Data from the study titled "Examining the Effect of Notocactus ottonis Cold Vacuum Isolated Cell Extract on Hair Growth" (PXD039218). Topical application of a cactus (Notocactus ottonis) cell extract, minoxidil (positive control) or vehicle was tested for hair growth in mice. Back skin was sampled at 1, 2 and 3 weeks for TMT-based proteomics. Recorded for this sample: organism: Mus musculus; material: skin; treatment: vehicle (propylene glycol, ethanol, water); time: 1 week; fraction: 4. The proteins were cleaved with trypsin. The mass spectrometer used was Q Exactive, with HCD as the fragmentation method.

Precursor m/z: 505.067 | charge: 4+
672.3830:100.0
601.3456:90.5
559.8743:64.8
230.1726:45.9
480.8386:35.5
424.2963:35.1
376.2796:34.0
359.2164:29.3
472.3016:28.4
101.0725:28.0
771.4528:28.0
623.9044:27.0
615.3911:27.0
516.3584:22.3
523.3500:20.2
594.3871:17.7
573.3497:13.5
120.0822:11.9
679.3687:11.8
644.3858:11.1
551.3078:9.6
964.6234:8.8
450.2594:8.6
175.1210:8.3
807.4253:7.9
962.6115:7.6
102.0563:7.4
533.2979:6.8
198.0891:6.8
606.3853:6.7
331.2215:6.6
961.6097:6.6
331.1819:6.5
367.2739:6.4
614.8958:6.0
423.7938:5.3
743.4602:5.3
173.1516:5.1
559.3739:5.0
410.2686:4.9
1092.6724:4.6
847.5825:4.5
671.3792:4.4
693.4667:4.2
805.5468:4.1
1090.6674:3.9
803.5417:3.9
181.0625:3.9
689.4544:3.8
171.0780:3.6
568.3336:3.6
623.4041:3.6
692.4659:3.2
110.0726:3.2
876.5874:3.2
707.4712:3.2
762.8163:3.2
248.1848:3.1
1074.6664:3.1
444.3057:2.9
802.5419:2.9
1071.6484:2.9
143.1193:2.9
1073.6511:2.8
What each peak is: 376.2796 y1, 367.2739 y2²⁺, 847.5825 y3, 424.2963 y3²⁺, 480.8386 y4²⁺, 516.3584 y5²⁺, 559.8743 y6²⁺, 623.9044 y7²⁺, 359.2164 b1, 472.3016 b2, 601.3456 b3, 672.3830 b4, 771.4528 b5, 614.8958 y7-H2O²⁺, 615.3911 y7-NH3²⁺, 331.2215 a1, 444.3057 a2, 573.3497 a3, 644.3858 a4, 743.4602 a5, 101.0725 immonium Q, 102.0563 immonium E, 230.1726 whole tag
Top candidate: (tmt)-ELEAVQSAINK(tmt)K(tmt)
ID confidence: 99%
Mods: a TMT 6/10/11-plex tag on the N-terminus, a TMT 6/10/11-plex tag on K11 and a TMT 6/10/11-plex tag on K12
Monoisotopic mass: 2016.2188 Da
Intensity explained: 73%
Cleavages seen: 11 of 11
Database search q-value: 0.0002
Protein match: Titin (Ttn, A2ASS6)
Precursor neutral mass: 2016.239 Da
Residues the ladder does not order: none
Likely also present: (tmt)-GYTQQLAFK(tmt)/3 at m/z 505.30, with 450.2594 b2, 523.3500 y2, 551.3078 b3, 594.3871 y3, 679.3687 b4, 707.4712 y4, 807.4253 b5